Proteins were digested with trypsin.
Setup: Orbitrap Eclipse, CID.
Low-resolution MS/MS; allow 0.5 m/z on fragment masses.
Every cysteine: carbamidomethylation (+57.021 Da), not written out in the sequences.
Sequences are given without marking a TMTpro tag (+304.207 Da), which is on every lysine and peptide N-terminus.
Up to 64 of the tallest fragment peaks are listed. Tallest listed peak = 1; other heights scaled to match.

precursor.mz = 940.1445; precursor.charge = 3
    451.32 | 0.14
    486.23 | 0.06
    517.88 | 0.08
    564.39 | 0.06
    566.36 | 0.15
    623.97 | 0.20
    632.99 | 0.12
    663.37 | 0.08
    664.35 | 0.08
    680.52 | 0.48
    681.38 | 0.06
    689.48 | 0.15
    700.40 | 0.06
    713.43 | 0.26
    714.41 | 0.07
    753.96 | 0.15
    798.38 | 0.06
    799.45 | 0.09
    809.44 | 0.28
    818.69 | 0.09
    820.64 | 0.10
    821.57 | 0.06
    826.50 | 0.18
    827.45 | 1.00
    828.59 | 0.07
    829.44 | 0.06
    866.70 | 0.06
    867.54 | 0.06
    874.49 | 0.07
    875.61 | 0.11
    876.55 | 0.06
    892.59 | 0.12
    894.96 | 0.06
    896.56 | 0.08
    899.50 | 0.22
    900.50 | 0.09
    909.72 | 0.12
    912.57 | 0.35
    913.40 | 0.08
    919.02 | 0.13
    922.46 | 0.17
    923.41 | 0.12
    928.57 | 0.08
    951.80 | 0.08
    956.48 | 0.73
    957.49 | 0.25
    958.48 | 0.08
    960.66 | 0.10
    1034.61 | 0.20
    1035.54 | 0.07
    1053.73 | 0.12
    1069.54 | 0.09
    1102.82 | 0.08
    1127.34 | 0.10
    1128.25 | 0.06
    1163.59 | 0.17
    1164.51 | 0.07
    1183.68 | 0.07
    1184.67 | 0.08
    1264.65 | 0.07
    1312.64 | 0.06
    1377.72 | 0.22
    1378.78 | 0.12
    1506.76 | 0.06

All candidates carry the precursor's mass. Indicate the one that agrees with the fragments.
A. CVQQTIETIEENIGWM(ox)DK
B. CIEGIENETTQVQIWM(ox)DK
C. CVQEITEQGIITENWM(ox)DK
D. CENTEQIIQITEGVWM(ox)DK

A
b and y ions matched in the spectrum: 18 for A, 4 for B, 11 for C and 8 for D.

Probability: 0.99
Peak annotations: y1 = 451.32; b2 = 564.39; y2 = 566.36; b8^2+ = 632.99; b9-H2O^2+ = 680.52; b9^2+ = 689.48; y3 = 713.43; y3 M+1 = 714.41; b10^2+ = 753.96; b11-H2O^2+ = 809.44; b11^2+ = 818.69; b12^2+ = 875.61; y4 = 899.50; y4 M+1 = 900.50; y5 = 956.48; y5 M+1 = 957.49; b14^2+ = 960.66; b6 = 1034.61; b6 M+1 = 1035.54; b15^2+ = 1053.73; y6 = 1069.54; b16^2+ = 1127.34; b7 = 1163.59; b7 M+1 = 1164.51; y7 = 1183.68; b17^2+ = 1184.67; b8 = 1264.65; y8 = 1312.64; b9 = 1377.72; b9 M+1 = 1378.78; b10 = 1506.76